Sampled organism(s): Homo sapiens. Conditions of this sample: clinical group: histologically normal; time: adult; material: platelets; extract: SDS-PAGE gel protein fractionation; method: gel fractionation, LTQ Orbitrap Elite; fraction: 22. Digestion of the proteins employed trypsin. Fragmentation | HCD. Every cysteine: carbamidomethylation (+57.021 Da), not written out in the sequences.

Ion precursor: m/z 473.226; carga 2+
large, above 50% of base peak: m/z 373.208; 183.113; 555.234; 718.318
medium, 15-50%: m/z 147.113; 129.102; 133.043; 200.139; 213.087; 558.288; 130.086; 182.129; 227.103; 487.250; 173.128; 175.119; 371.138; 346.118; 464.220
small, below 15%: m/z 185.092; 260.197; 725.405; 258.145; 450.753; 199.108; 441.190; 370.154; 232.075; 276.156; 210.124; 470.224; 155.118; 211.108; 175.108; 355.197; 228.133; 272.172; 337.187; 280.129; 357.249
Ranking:
1. QVCANPEK (high, 99%)
Chemical formula: C38H64N12O14S
Intensity explained: 69%
Protein: C-C motif chemokine 5 (CCL5, P13501)
Organism: Homo sapiens
Observed mass: 944.437 Da
Order not shown by the fragments: Q1-V2
Fragment assignments: 147.113 = y1; 276.156 = y2; 373.208 = y3; 487.250 = y4; 558.288 = y5; 718.318 = y6; 228.133 = b2; 129.102 = y1-H2O; 130.086 = y1-NH3; 258.145 = y2-H2O; 355.197 = y3-H2O; 470.224 = y4-NH3; 210.124 = b2-H2O; 211.108 = b2-NH3; 370.154 = b3-H2O; 371.138 = b3-NH3; 441.190 = b4-H2O; 555.234 = b5-H2O; 200.139 = a2; 464.220 = parent-H2O 2+; 199.108 = internal PE-CO; 227.103 = internal PE; 232.075 = internal CA; 346.118 = internal CAN; 133.043 = Imm-C(cam)